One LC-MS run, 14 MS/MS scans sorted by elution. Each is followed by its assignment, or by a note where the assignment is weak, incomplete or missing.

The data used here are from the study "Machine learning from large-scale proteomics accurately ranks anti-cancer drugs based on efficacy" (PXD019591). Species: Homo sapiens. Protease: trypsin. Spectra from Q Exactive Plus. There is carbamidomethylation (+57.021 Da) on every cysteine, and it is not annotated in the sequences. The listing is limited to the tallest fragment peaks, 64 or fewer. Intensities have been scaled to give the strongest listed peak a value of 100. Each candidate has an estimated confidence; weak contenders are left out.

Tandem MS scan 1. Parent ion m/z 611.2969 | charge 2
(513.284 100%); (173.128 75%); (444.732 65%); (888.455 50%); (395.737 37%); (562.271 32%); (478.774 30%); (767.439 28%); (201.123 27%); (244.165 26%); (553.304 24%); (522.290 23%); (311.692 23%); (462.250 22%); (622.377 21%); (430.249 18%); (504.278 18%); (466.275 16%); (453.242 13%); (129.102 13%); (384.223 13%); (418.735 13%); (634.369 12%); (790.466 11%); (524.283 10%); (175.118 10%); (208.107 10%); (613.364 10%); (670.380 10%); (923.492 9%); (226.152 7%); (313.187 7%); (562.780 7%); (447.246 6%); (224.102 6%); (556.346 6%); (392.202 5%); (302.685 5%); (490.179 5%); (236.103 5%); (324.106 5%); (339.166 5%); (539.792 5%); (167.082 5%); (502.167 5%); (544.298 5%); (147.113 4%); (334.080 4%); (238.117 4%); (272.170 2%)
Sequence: SLSS(+79.97)PGGPSKPK [95%]
Elemental formula: C49H85N14O20P
Mass error: -0.8 ppm
Assigned peaks: 129.102 y1-H2O; 147.113 y1; 173.128 a2; 201.123 b2; 226.152 y2-H2O; 244.165 y2; 313.187 internal PSK; 384.223 y8^2+; 418.735 y9-H3PO4^2+; 462.250 y10-H3PO4^2+; 524.283 internal PGGPSK; 556.346 y5; 613.364 y6; 670.380 y7; 767.439 y8; 923.492 y10-H3PO4

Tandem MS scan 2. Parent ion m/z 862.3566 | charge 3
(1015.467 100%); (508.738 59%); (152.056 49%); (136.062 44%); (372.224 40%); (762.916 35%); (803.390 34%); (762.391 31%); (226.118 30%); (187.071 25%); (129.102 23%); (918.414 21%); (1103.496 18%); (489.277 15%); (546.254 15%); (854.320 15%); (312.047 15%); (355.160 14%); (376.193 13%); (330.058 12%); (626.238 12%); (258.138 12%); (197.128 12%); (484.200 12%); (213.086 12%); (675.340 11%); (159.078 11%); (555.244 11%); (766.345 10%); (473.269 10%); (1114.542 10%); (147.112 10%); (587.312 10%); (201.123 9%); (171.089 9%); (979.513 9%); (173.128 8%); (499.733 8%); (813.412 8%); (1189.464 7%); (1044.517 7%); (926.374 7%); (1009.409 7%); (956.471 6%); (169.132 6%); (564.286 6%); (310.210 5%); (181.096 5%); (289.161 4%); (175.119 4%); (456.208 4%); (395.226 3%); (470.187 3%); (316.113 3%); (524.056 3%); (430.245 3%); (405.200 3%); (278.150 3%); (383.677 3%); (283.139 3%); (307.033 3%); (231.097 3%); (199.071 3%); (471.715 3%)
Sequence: HALQNSDCTELDSGSQS(+79.97)GELSNR [50%]; HALQNSDCTELDSGS(+79.97)QSGELSNR [30%]; HALQNSDCTELDS(+79.97)GSQSGELSNR [10%]
Positional isomers that this scan does not fully resolve.
Assigned peaks (best match): 175.119 y1; 289.161 y2; 376.193 y3; 383.677 b7^2+; 489.277 y4; 508.738 y10-H3PO4^2+; 564.286 b5; 675.340 y6; 766.345 b7; 926.374 b8; 1009.409 b9-H2O; 1103.496 y11-H3PO4

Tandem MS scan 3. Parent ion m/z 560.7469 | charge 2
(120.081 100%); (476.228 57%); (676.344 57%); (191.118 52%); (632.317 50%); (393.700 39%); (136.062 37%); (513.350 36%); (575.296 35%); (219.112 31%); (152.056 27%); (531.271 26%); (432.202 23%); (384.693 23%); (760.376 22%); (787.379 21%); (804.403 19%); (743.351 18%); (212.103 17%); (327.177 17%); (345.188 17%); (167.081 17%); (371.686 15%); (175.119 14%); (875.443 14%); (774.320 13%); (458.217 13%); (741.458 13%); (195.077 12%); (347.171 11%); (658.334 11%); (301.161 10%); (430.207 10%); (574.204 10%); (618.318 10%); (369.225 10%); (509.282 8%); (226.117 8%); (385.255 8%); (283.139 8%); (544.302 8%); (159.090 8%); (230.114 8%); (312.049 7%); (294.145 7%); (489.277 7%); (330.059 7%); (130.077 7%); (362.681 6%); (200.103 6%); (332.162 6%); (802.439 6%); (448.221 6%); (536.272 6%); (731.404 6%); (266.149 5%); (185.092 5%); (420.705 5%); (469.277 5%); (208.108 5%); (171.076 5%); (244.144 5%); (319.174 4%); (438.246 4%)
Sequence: FAQTVMTS(+79.97)R [85%]; FAQTVMT(+79.97)SR [10%]
Positional isomers that this scan does not fully resolve.
Elemental formula: C44H74N13O17PS
Mass error: +0.8 ppm
Assigned peaks (best match): 120.081 F immonium; 175.119 y1; 191.118 a2; 200.103 internal AQ; 212.103 internal QT-H2O; 219.112 b2; 230.114 internal QT; 319.174 a3; 332.162 internal TVM; 345.188 y3-H3PO4; 347.171 b3; 430.207 b4-H2O; 448.221 b4; 476.228 y4-H3PO4; 574.204 y4; 575.296 y5-H3PO4; 676.344 y6-H3PO4; 774.320 y6; 804.403 y7-H3PO4; 875.443 y8-H3PO4

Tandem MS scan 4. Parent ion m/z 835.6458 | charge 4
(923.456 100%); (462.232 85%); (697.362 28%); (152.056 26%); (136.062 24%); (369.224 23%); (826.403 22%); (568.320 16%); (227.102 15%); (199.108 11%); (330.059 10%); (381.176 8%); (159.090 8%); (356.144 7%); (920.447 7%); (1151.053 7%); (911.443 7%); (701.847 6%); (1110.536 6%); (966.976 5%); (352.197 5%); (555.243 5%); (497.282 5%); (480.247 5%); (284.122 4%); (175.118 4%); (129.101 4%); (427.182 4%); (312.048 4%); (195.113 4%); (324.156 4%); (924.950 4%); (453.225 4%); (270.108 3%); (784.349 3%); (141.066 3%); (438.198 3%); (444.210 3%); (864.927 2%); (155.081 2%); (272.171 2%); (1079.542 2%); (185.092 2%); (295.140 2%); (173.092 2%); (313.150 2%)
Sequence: GTEPSPGGTPQPSRPVS(+79.97)PAGPPEGVPEEAQPPR [70%]; GTEPSPGGTPQPS(+79.97)RPVSPAGPPEGVPEEAQPPR [10%]; GTEPS(+79.97)PGGTPQPSRPVSPAGPPEGVPEEAQPPR [5%]
Positional isomers that this scan does not fully resolve.
Assigned peaks (best match): 141.066 b2-H2O; 155.081 internal PG; 175.118 y1; 185.092 internal PS; 195.113 internal PP; 199.108 internal TP; 227.102 internal EP; 270.108 b3-H2O; 272.171 y2; 284.122 internal PEG; 295.140 internal QPS-H2O; 313.150 internal QPS; 324.156 internal PPE; 352.197 y3-NH3; 356.144 internal PEE; 369.224 y3; 381.176 internal GPPE; 427.182 internal PEEA; 453.225 y8-H2O^2+; 462.232 y8^2+; 480.247 internal PPEGV; 497.282 y4; 555.243 internal PEEAQ; 568.320 y5; 697.362 y6; 701.847 y13^2+; 784.349 b9; 826.403 y7; 920.447 b20-H3PO4^2+; 923.456 y8; 1079.542 y10; 1110.536 b24-H3PO4^2+

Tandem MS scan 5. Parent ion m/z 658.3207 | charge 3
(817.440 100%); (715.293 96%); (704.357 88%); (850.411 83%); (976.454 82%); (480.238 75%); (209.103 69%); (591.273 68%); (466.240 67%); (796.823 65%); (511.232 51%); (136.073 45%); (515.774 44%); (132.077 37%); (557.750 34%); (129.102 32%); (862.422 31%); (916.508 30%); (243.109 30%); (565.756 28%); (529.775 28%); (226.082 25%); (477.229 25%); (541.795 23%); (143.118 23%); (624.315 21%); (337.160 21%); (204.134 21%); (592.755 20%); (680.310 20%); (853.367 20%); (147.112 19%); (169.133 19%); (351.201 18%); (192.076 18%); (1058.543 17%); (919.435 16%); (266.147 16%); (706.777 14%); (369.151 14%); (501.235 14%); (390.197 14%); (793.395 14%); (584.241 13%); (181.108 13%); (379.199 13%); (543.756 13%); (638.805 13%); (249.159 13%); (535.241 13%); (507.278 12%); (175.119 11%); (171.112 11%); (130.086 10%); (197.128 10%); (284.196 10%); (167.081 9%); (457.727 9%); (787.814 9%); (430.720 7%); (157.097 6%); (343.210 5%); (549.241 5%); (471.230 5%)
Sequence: AHQGTGAGIS(+79.97)PVILNSGEGK [99%]
Elemental formula: C80H134N25O31P
Mass error: -0.6 ppm
Assigned peaks: 129.102 y1-H2O; 130.086 y1-NH3; 147.112 y1; 181.108 a2; 204.134 y2; 209.103 b2; 337.160 b3; 390.197 y4; 477.229 y5; 480.238 b11-H3PO4^2+; 529.775 b12-H3PO4^2+; 541.795 y11-H3PO4^2+; 591.273 y6; 680.310 b8; 704.357 y7; 793.395 b9; 817.440 y8; 862.422 b10-H3PO4; 916.508 y9; 1058.543 b12-H3PO4

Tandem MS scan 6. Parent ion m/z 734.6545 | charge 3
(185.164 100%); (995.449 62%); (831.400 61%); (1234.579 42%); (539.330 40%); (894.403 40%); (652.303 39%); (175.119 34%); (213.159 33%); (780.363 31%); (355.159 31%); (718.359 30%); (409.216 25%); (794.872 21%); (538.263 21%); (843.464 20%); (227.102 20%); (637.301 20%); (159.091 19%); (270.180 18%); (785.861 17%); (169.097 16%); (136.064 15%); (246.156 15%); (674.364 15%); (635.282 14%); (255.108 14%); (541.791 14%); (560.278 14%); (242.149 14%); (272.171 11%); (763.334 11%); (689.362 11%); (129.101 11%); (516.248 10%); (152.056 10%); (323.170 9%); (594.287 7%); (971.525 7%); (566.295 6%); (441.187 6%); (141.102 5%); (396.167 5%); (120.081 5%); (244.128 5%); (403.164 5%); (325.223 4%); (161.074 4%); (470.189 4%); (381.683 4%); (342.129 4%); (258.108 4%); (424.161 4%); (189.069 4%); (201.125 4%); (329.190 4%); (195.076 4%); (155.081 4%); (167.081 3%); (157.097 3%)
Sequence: LVGMDPEQAS(+79.97)VTNQNEYAR [99%]
Elemental formula: C88H141N26O36PS
Mass error: -2.0 ppm
Assigned peaks: 129.101 internal VG-CO; 157.097 internal VG; 161.074 internal GM-CO; 175.119 y1; 185.164 a2; 189.069 internal GM; 213.159 b2; 227.102 internal PE; 246.156 y2; 258.108 internal EQ; 270.180 b3; 342.129 internal DPE; 355.159 internal PEQ; 381.683 y6-H2O^2+; 403.164 internal VGMD; 409.216 y3; 470.189 internal DPEQ; 516.248 b5; 538.263 y4; 635.282 y5-NH3; 652.303 y5; 763.334 y6-NH3; 780.363 y6; 794.872 y14-H3PO4^2+; 894.403 y7; 995.449 y8; 1234.579 y11-H3PO4

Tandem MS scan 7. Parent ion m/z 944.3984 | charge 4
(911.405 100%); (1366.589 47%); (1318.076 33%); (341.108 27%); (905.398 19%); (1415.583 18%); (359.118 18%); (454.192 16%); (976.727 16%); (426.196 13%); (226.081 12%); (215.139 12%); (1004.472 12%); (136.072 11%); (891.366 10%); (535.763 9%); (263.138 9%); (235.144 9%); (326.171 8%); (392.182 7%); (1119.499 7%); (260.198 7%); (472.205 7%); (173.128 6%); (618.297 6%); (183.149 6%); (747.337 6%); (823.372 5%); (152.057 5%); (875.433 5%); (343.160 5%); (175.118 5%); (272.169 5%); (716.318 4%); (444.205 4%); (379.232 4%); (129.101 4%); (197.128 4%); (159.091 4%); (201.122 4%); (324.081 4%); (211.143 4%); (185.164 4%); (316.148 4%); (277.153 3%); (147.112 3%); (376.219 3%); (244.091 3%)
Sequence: ENDLYVLPPLQEEEKHS(+79.97)S(+79.97)EEEDEKEWQER [90%]
Elemental formula: C155H234N40O66P2
Mass error: -0.4 ppm
Assigned peaks: 159.091 W immonium; 175.118 y1; 226.081 b2-H2O; 244.091 b2; 341.108 b3-H2O; 343.160 internal NDL; 359.118 b3; 376.219 internal LYV; 392.182 internal DLY; 444.205 a4; 454.192 b4-H2O; 472.205 b4; 618.297 y4; 716.318 b6-H2O; 747.337 y5; 875.433 y6; 976.727 y22^3+; 1004.472 y7; 1119.499 y8; 1415.583 y22-H3PO4^2+

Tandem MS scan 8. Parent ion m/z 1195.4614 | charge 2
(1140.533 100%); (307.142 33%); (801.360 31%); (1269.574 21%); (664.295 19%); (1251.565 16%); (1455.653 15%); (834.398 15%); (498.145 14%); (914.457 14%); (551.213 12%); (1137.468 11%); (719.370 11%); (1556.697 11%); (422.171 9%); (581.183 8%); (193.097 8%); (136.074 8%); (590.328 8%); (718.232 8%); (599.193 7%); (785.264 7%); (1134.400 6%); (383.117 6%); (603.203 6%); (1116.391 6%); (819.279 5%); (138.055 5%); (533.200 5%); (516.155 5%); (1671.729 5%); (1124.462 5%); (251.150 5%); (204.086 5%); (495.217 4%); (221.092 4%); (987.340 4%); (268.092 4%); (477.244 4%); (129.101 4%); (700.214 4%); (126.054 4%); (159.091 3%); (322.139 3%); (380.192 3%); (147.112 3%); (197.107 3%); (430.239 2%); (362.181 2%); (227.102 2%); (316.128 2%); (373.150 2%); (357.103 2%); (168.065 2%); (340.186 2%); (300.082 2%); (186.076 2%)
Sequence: GYTS(+79.97)DDDTWEPEIHLEDCK [95%]
Elemental formula: C98H141N24O42PS
Mass error: -0.5 ppm
Assigned peaks: 129.101 y1-H2O; 136.074 Y immonium; 147.112 y1; 159.091 W immonium; 193.097 a2; 221.092 b2; 227.102 internal EP; 251.150 internal IH; 307.142 y2; 316.128 internal WE; 322.139 b3; 340.186 internal PEI; 362.181 internal EIH-H2O; 380.192 internal EIH; 422.171 y3; 477.244 internal PEIH; 495.217 internal HLED; 533.200 y4-H2O; 551.213 y4; 590.328 internal PEIHL; 664.295 y5; 719.370 internal PEIHLE; 801.360 y6; 1140.533 y9; 1251.565 y10-H2O; 1269.574 y10; 1455.653 y11; 1556.697 y12; 1671.729 y13

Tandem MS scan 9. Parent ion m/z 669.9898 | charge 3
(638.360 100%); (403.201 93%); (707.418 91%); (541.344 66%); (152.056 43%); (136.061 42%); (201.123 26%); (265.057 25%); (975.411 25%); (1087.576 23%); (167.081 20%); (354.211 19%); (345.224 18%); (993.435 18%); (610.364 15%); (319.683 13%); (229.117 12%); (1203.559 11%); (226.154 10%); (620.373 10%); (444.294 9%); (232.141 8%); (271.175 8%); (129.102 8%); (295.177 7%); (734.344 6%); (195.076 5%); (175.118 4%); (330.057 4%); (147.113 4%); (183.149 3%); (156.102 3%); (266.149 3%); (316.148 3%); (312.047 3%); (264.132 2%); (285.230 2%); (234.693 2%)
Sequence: DLSTS(+79.97)PKPSPIPS(+79.97)PVLGR [65%]; DLST(+79.97)SPKPSPIPS(+79.97)PVLGR [20%]; DLSTSPKPS(+79.97)PIPS(+79.97)PVLGR [10%]
Positional isomers that this scan does not fully resolve.
Assigned peaks (best match): 175.118 y1; 201.123 a2; 226.154 internal PK; 229.117 b2; 232.141 y2; 265.057 internal S(+79.97)P; 271.175 y5^2+; 316.148 b3; 345.224 y3; 354.211 y7-H3PO4^2+; 403.201 y7^2+; 444.294 y4; 541.344 y5; 610.364 y6-H3PO4; 620.373 internal PKPSPI; 707.418 y7-H3PO4; 975.411 b9-H2O; 993.435 b9; 1203.559 b11

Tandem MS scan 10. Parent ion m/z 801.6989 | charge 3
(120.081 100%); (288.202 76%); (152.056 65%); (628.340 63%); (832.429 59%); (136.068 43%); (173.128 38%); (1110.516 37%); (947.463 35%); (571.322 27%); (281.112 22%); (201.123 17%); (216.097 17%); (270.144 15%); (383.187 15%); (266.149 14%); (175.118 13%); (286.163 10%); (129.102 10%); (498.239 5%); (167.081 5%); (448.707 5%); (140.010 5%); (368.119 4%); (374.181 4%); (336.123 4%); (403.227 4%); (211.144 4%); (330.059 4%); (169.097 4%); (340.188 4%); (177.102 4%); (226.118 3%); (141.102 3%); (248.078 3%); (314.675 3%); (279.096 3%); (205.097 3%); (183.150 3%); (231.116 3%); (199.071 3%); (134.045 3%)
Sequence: SLS(+79.97)PVFNHTMVYDGFGPADLR [95%]
Elemental formula: C105H156N27O34PS
Mass error: -0.7 ppm
Assigned peaks: 120.081 F immonium; 141.102 internal PA-CO; 169.097 internal PA; 173.128 a2; 175.118 y1; 177.102 internal GF-CO; 201.123 b2; 205.097 internal GF; 226.118 internal GPA; 231.116 internal MV; 270.144 b3-H3PO4; 279.096 internal YD; 286.163 y5^2+; 288.202 y2; 314.675 y6^2+; 368.119 b3; 403.227 y3; 571.322 y5; 628.340 y6; 832.429 y8; 947.463 y9; 1110.516 y10

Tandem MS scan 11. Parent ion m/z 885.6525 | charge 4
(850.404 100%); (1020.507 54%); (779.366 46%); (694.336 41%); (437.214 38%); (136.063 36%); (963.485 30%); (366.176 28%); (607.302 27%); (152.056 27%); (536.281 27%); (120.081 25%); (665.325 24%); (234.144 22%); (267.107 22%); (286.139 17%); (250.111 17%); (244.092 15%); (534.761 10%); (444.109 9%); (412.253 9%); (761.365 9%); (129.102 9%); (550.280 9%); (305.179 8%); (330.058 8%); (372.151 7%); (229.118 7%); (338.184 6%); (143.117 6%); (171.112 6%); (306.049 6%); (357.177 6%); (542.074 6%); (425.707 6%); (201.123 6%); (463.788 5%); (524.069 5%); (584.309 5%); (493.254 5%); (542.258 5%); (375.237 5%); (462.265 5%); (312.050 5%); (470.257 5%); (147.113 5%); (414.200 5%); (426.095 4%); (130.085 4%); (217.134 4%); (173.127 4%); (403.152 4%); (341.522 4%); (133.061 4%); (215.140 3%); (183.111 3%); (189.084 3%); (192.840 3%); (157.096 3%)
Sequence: (+42.01)-SHVAVENALGLDQQFAGLDLNS(+79.97)SDNQSGGSTASK [45%]; (+42.01)-SHVAVENALGLDQQFAGLDLNSS(+79.97)DNQSGGSTASK [45%]
Positional isomers that this scan does not fully resolve.
Assigned peaks (best match): 120.081 F immonium; 129.102 y1-H2O; 130.085 y1-NH3; 143.117 internal VA-CO; 147.113 y1; 171.112 internal VA; 201.123 internal VE-CO; 229.118 internal VE; 234.144 y2; 244.092 internal EN; 267.107 b2; 286.139 internal GLD; 305.179 y3; 338.184 a3; 357.177 internal LDQ; 366.176 b3; 372.151 internal DQQ; 414.200 internal AVEN; 425.707 b8^2+; 437.214 b4; 493.254 y5; 536.281 b5; 550.280 y6; 607.302 y7; 665.325 b6; 694.336 y8; 761.365 b7-H2O; 779.366 b7; 850.404 b8; 963.485 b9; 1020.507 b10

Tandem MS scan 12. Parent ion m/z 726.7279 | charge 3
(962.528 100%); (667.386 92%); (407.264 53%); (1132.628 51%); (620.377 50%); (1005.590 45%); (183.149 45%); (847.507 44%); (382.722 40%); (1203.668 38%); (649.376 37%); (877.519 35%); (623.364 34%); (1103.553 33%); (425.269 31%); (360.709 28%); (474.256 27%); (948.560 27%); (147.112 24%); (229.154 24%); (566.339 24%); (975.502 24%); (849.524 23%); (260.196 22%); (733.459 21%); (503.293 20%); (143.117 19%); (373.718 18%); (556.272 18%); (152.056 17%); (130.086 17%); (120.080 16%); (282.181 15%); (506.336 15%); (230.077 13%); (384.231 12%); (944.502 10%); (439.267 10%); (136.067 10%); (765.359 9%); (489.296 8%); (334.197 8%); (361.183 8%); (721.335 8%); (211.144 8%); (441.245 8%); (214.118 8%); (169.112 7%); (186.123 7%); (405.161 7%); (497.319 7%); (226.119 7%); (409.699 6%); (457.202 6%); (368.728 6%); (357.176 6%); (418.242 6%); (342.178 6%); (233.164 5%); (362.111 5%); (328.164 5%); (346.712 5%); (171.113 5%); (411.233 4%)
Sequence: INRLST(+79.97)PIAGLDNINVFLK [50%]; INRLS(+79.97)TPIAGLDNINVFLK [45%]
Positional isomers that this scan does not fully resolve.
Assigned peaks (best match): 120.080 F immonium; 130.086 y1-NH3; 143.117 internal GL-CO; 147.112 y1; 171.113 internal GL; 183.149 internal PI-CO; 186.123 internal NV-CO; 211.144 internal PI; 214.118 internal NV; 230.077 internal DN; 260.196 y2; 282.181 internal PIA; 334.197 b6-H3PO4^2+; 342.178 internal NIN; 357.176 internal AGLD; 361.183 internal NVF; 382.722 b7-H3PO4^2+; 384.231 b3; 407.264 y3; 439.267 b8-H3PO4^2+; 441.245 internal NINV; 457.202 internal DNIN; 497.319 b4; 503.293 b10-H3PO4^2+; 506.336 y4; 566.339 b5-H2O; 620.377 y5; 667.386 b6-H3PO4; 733.459 y6; 765.359 b6; 847.507 y7; 877.519 b8-H3PO4; 948.560 b9-H3PO4; 962.528 y8; 975.502 b8; 1005.590 b10-H3PO4; 1103.553 b10; 1132.628 y10; 1203.668 y11

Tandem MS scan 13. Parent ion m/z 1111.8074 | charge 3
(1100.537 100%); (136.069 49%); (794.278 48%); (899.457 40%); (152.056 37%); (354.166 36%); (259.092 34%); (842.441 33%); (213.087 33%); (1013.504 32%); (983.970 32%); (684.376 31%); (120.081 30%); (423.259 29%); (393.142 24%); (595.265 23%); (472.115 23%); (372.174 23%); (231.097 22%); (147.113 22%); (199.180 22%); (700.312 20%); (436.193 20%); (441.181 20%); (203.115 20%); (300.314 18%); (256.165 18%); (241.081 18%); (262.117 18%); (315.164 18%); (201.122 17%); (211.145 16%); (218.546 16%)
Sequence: EELLDGEDY(+79.97)NFLQGASDQESNGSANFYIK [50%]; EELLDGEDYNFLQGAS(+79.97)DQESNGSANFYIK [40%]
Positional isomers that this scan does not fully resolve.
Assigned peaks (best match): 120.081 F immonium; 147.113 y1; 231.097 a2; 241.081 b2-H2O; 259.092 b2; 262.117 internal NF; 354.166 b3-H2O; 372.174 b3; 423.259 y3; 684.376 y5; 842.441 y7; 899.457 y8; 1013.504 y9; 1100.537 y10

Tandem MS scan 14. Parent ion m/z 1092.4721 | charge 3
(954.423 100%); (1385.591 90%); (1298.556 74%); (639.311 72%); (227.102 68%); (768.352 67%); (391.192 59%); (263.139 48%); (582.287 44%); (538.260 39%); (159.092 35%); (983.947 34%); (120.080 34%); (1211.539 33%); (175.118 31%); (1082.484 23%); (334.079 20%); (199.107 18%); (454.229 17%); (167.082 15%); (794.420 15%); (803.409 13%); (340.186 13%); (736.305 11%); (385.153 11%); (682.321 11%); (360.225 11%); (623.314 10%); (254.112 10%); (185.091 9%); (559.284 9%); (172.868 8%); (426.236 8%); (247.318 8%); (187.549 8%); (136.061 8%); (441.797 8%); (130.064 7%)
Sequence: S(+79.97)PSMPSLNQTWPELNQSSEQWETFSER [65%]; SPS(+79.97)MPSLNQTWPELNQSSEQWETFSER [20%]; SPSMPS(+79.97)LNQTWPELNQSSEQWETFSER [5%]; SPSMPSLNQT(+79.97)WPELNQSSEQWETFSER [5%]
Positional isomers that this scan does not fully resolve.
Assigned peaks (best match): 120.080 F immonium; 159.092 W immonium; 167.082 b2-H3PO4; 175.118 y1; 185.091 internal PS; 199.107 internal PE-CO; 227.102 internal PE; 254.112 b3-H3PO4; 334.079 b3-H2O; 340.186 internal PEL; 385.153 b4-H3PO4; 391.192 y3; 454.229 internal PELN; 538.260 y4; 582.287 internal PELNQ; 639.311 y5; 682.321 b7-H3PO4; 768.352 y6; 954.423 y7; 983.947 y16^2+; 1082.484 y8; 1211.539 y9; 1298.556 y10; 1385.591 y11